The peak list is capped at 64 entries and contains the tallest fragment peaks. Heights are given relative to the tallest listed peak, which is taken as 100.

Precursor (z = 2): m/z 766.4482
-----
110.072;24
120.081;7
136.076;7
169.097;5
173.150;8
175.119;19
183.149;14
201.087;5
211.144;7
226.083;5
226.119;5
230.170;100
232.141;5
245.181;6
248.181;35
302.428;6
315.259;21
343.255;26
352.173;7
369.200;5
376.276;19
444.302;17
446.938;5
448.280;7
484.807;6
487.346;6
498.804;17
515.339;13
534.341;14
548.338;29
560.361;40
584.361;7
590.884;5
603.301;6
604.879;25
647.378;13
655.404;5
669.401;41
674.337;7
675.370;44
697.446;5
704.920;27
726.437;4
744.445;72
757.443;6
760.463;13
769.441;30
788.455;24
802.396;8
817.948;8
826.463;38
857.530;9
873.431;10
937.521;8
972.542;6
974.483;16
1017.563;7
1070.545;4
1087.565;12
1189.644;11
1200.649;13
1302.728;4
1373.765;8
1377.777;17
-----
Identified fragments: 376.276: y1 +K[+229.1629]; 560.361: y3 +PS; 744.445: y5 +PS; 857.530: y6 +L; 1017.563: y7 +C[+57.0215]; 1189.644: y9 +TA; 343.255: b1 +[+229.1629]-I; 444.302: b2 +T; 515.339: b3 +A; 675.370: b4 +C[+57.0215]; 788.455: b5 +L; 972.542: b7 +PS; 726.437: y5-H2O; 315.259: a1; 487.346: a3; 647.378: a4; 760.463: a5; 757.443: parent-H2O++; 230.170: cleaved tag
Candidates: {"[+229.1629]-ITAC[+57.0215]LPSPSK[+229.1629]": 0.99}
Molecular formula: C62[13C]8H120N14[15N]2O19S
Calculated mass: 1530.8845 Da
Share of listed intensity explained: 45%
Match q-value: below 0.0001
From protein: Phycobilisome 7.8 kDa linker polypeptide, allophycocyanin-associated, core (apcC, P06114)
Residues: 6-15
Taxon: Synechococcus sp.
Observed mass: 1530.882 Da

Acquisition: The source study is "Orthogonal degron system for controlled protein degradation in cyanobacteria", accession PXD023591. Species sampled: Synechococcus elongatus PCC 7942 = FACHB-805. The sample: strain: PCC 7942; method: TMT labelling, nanoLC-MS/MS Q Exactive HF-X, HCD DDA; mixed conditions: uninduced, 2 h induced, 4 h induced degron system (3 replicates each). Digestion: trypsin.